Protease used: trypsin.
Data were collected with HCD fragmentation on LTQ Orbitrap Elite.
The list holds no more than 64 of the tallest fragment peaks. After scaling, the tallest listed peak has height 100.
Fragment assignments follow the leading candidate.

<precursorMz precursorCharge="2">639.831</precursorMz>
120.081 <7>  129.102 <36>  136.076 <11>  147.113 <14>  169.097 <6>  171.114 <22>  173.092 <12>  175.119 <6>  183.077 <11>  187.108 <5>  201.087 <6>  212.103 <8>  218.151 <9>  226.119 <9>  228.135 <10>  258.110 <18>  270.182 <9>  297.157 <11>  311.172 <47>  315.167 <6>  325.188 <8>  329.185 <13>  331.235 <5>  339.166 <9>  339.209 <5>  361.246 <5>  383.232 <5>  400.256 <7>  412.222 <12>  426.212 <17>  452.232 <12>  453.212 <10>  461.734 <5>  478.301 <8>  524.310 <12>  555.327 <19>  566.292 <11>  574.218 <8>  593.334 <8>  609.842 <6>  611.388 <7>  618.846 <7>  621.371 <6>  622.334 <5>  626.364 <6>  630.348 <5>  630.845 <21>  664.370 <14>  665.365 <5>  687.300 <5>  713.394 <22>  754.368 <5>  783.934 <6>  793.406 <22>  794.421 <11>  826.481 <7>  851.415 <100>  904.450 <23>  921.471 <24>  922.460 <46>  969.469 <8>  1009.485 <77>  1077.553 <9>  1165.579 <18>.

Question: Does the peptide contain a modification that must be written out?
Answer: No.

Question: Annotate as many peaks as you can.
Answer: y1 +K (147.113), y3 +TL (361.246), y4 +Y (524.310), y6 +DD (754.368), y7 +P (851.415), y7++ (426.212), y8 +A (922.460), y8++ (461.734), y9 +S (1009.485), y11 +GV (1165.579), b2 +LG (171.114), b3 +V (270.182), y1-H2O (129.102), y8-H2O (904.450), int AP (169.097), int VS (187.108), int GVSA (315.167), imm Y (136.076)

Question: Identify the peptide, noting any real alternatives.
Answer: LGVSAPDDYTLK
Match probability: 99%

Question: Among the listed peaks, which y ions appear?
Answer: y1, y3, y4, y6, y7, y8, y9 and y11.

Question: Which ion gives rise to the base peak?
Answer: You are looking at y7 at m/z 851.415, which corresponds to the last 7 residues (PDDYTLK), charge 1+.

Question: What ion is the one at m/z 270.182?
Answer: m/z 270.182 represents b3, namely the first 3 residues (LGV), charge 1+.

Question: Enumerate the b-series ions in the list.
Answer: b2 and b3.